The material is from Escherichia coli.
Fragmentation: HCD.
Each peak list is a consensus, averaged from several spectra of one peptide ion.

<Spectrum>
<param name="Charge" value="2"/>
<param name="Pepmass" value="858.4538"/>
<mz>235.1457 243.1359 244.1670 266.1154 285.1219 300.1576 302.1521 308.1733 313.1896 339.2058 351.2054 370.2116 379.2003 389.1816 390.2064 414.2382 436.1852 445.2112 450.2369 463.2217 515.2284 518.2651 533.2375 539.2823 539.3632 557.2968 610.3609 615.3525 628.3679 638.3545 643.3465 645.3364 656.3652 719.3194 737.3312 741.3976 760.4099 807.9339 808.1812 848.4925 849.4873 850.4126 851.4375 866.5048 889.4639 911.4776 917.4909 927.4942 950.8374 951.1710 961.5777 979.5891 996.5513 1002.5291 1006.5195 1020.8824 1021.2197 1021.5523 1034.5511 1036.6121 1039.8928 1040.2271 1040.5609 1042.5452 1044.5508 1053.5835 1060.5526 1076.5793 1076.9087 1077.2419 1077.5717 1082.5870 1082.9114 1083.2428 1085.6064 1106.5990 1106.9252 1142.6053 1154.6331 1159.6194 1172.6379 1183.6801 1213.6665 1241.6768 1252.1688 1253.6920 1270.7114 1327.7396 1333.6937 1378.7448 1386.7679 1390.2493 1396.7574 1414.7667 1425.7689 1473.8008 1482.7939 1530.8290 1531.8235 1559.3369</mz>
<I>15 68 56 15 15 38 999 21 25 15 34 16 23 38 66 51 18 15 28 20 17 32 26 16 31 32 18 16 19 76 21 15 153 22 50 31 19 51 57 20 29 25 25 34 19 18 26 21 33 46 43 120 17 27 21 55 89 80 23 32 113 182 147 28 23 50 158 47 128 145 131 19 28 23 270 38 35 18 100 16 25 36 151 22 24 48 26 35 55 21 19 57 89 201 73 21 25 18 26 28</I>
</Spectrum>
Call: ELKGEVPLIGFSGSPW 99%
Backbone bonds with an ion: 10 of 15
Protein: Uroporphyrinogen decarboxylase (hemE, P29680)
Location: 134-149
Species: Escherichia coli
Residues whose order the peaks leave open: E1-L2, K3-E5, P7-L8, P15-W16
Marked peaks:
243.1359 → b2
302.1521 → y2
389.1816 → y3
414.2382 → internal KGEV
515.2284 → y5-H2O
533.2375 → y5
539.2823 → b5-H2O
557.2968 → b5
615.3525 → internal PLIGFS
628.3679 → a6
638.3545 → b6-H2O
656.3652 → b6
719.3194 → y7-H2O
737.3312 → y7
848.4925 → b8-H2O
850.4126 → y8
866.5048 → b8
961.5777 → b9-H2O
979.5891 → b9
1036.6121 → b10
1042.5452 → y10-H2O
1060.5526 → y10
1159.6194 → y11
1183.6801 → b11
1253.6920 → b12-NH3
1270.7114 → b12
1327.7396 → b13
1386.7679 → a14
1396.7574 → b14-H2O
1414.7667 → b14